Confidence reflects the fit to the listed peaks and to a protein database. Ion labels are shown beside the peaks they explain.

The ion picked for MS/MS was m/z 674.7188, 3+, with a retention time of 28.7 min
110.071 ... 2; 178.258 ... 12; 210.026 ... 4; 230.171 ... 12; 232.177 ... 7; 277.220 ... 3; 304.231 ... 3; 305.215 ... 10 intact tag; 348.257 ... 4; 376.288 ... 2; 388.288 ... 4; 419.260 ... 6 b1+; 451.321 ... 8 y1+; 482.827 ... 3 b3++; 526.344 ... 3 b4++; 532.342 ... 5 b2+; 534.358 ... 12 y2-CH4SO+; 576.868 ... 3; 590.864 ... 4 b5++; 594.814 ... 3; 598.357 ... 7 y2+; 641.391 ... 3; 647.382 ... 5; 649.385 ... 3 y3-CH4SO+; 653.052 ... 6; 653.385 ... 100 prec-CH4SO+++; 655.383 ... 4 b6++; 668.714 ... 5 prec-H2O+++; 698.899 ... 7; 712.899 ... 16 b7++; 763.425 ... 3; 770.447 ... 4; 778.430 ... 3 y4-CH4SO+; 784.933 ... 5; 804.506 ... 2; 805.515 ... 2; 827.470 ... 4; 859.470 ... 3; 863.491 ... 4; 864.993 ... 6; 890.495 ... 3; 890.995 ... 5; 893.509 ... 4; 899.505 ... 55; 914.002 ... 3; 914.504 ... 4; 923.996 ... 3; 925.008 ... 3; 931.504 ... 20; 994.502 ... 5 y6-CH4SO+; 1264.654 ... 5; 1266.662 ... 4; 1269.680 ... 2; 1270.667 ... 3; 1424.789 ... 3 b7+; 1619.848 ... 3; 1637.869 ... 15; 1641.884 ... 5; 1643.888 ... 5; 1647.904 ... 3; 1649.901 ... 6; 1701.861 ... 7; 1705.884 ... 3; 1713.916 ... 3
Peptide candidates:
* [+304.2071]-NLK[+304.2071]SEEDM[+15.9949]K[+304.2071] (90%)
Modifications: a TMTpro tag on the N-terminus, a TMTpro tag on K3, oxidation on M8 and a TMTpro tag on K9
Elemental formula: C68[13C]21H151N15[15N]6O28S
Explained intensity: 41%
Cleavages seen: 8 of 8
Organism: Mus musculus
Precursor neutral mass: 2021.135 Da

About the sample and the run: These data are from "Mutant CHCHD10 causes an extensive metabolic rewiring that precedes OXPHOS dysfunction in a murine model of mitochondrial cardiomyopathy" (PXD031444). The specimen is from Mus musculus. Sample conditions: material: heart. Digestion enzyme: trypsin. Acquired on Orbitrap Fusion Lumos with HCD.